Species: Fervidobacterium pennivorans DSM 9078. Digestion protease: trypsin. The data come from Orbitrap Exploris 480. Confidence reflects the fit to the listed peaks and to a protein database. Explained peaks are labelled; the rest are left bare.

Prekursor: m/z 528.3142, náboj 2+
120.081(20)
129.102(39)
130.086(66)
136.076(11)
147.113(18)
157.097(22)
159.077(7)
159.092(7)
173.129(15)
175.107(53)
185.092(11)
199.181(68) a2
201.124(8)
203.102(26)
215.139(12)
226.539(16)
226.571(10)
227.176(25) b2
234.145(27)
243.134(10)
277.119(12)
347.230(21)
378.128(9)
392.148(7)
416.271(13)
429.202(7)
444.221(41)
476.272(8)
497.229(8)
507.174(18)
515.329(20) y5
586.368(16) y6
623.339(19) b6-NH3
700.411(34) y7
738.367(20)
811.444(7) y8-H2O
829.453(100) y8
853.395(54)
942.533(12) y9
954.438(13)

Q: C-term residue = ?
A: R = arginine.

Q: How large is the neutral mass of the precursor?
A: Neutral mass: 1054.614 Da; formula: (m/z − 1.00728) × 2.

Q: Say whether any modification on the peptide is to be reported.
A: No, none.

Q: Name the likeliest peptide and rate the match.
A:
1. IIENAVAVAR	99%

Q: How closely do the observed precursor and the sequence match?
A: The calculated value is m/z 528.3140, and the resulting error is +0.3 ppm.

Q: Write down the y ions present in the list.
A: y5, y6, y7, y8 and y9.